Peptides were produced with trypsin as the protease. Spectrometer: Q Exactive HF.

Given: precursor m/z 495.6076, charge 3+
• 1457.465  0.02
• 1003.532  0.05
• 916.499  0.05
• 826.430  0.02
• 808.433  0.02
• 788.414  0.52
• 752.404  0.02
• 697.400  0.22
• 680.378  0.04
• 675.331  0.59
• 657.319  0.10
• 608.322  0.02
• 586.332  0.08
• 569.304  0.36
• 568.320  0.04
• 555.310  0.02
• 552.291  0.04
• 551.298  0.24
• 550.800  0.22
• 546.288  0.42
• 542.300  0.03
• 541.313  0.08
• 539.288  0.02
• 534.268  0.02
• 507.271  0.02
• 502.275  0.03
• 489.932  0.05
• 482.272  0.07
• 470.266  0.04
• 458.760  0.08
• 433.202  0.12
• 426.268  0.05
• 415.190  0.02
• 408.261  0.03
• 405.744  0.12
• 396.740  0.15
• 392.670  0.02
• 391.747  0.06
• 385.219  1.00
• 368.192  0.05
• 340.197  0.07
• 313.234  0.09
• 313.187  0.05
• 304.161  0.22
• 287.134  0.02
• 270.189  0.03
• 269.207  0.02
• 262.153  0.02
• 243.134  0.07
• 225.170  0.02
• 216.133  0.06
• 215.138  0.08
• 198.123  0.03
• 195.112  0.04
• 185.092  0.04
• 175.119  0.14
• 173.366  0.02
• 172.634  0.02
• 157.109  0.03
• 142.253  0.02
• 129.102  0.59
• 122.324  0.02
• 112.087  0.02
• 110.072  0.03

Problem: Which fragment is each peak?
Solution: 385.219 is b3; 675.331 is y5; 788.414 is y6; 546.288 is y4; 569.304 is b5; 551.298 is b5-H2O; 550.800 is y9++; 697.400 is b6; 304.161 is y2; 396.740 is b7-H2O++; 175.119 is y1; 405.744 is b7++; 433.202 is y3; 657.319 is y5-H2O; 541.313 is a5; 458.760 is y7++; 215.138 is internal LE-CO; 243.134 is internal LE; 482.272 is b4; 340.197 is b6-H2O++; 216.133 is internal SK; 368.192 is b3-NH3; 426.268 is internal PSKL; 1003.532 is y8; 313.187 is internal PSK; 489.932 is precursor-NH3+++; 185.092 is internal PS; 470.266 is b8++; 680.378 is b6-NH3; 502.275 is y8++; 198.123 is internal SK-H2O; 157.109 is y1-H2O; 270.189 is b2; 112.087 is imm(R-NH3); 555.310 is internal PSKLE; 415.190 is y3-H2O; 287.134 is y2-NH3

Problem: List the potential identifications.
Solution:
1. RIDPSKLELEER	very high

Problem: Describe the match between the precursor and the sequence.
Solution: The calculated m/z is 495.6071, so the error is +1.0 ppm.

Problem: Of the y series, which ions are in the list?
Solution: y1, y2, y3, y4, y5, y6, y7, y8 and y9.

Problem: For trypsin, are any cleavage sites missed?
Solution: 2 missed, following R1 and K6.